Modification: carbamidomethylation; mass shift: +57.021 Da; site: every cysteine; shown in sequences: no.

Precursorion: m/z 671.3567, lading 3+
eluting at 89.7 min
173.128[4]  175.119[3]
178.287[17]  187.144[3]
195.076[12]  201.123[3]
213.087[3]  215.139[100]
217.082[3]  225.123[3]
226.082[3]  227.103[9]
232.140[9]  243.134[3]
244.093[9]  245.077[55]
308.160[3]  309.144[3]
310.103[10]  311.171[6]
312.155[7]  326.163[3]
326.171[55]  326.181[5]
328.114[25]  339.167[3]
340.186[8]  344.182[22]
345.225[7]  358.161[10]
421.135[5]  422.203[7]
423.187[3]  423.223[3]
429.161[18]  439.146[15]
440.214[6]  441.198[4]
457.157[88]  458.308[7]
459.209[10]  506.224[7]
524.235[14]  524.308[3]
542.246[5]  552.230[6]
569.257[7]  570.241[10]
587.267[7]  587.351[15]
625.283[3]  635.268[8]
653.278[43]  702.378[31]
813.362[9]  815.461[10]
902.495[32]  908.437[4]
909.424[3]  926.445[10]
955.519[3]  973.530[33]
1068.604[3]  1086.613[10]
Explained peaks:
y1+	175.12
y2+	232.14
y3+	345.23
y4+	458.31
y5+	587.35
y6+	702.38
y7+	815.46
y8+	902.50
y9+	973.53
y10+	1086.61
b2+	244.09
b5+	587.27
b7+	813.36
b8+	926.45
y9-H2O+	955.52
y10-H2O+	1068.60
b2-H2O+	226.08
b3-H2O+	339.17
b4-H2O+	440.21
b4-NH3+	441.20
b5-H2O+	569.26
b5-NH3+	570.24
b8-H2O+	908.44
b8-NH3+	909.42
internal ITE-H2O	326.17
internal PEI	340.19
internal ITE	344.18
internal LDE	358.16
internal PEILA	524.31
Potential peptides:
* ENITEPEILASLDELIGR | 0.99
Mods: none
Theoretical neutral mass: 2011.0474 Da
Precursor error: +0.5 ppm
Matched intensity: 40%
Bonds covered: 13 of 17
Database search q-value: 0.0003
Taxon: Escherichia coli

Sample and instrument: The sample was sourced from Escherichia coli. Sample details: run type: fraction series; strain: K12; material: affinity pull-down eluate from cell lysate; genotype: SPA-tagged yacL; treatment: anti-FLAG pull-down, bait YacL; extract: sulfo-SDA crosslinked tryptic peptides, peptide size exclusion fraction; fraction: SEC fraction 08. The digestion used trypsin. Spectra from Orbitrap Fusion Lumos.